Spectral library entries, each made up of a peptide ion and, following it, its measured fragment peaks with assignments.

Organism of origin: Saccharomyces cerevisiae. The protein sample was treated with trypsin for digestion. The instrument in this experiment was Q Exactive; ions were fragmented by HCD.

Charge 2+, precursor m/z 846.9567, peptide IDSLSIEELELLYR
155.117	2	?
173.128	15	?
175.119	10	y1+
183.113	2	?
201.123	18	a2+
203.066	3	int. DS
229.118	27	b2+
243.134	2	int. IE
270.144	9	?
288.154	6	a3+
296.195	5	?
298.139	30	b3-H2O+
315.966	5	?
316.150	38	b3+
316.971	67	?
330.165	2	int. SIE
334.982	2	?
338.181	14	y2+
353.066	5	?
367.162	3	?
372.174	2	int. IEE
383.230	15	?
385.170	17	?
401.237	5	int. SLSI
403.181	6	int. DSLS
411.223	9	b4-H2O+
435.072	6	?
450.042	2	?
451.044	100	?
451.264	8	y3+
470.257	2	?
480.245	13	?
498.256	13	b5-H2O+
503.265	2	?
516.265	5	b5+
564.351	14	y4+
565.346	2	?
611.334	2	b6-H2O+
627.294	2	?
651.207	10	?
693.395	13	y5+
694.386	2	?
806.475	19	y6+
935.517	24	y7+
1046.539	6	y8-H2O+
1064.561	81	y8+
1069.622	3	?
1177.645	33	y9+
1246.674	5	y10-H2O+
1264.679	69	y10+
1377.752	6	y11+
1447.817	2	?
1464.786	11	y12+
1579.823	5	y13+
1580.858	2	?
Confidence: 99%

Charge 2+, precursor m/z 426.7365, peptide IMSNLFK
69.070	5	?
70.066	4	?
72.081	12	?
84.045	3	?
84.081	8	imm. K-NH3
86.097	100	imm. L/I
87.056	3	imm. N
89.060	1	?
91.055	1	?
104.053	1	imm. M
110.071	7	?
120.081	8	imm. F
129.102	14	y1-H2O+
130.086	7	y1-NH3+
136.075	4	?
139.111	1	?
145.049	1	?
147.113	13	y1+
159.091	1	?
169.133	28	?
173.128	2	?
175.118	2	?
185.116	1	?
185.165	2	?
201.124	1	?
202.082	6	int. SN
203.127	16	?
207.112	1	?
217.136	25	a2+
218.137	1	?
244.165	2	?
245.131	1	b2+
276.171	1	y2-H2O+
278.242	1	?
279.929	1	?
279.956	1	?
285.133	1	?
294.180	11	y2+
315.165	9	int. SNL
328.854	4	?
333.121	3	int. MSN
352.823	1	?
363.183	2	?
390.811	1	?
407.264	2	y3+
408.819	2	?
418.210	1	a4+
446.203	2	b4+
479.747	1	?
515.236	2	?
519.284	1	?
608.338	17	y5+
739.383	11	y6+
Confidence: 99%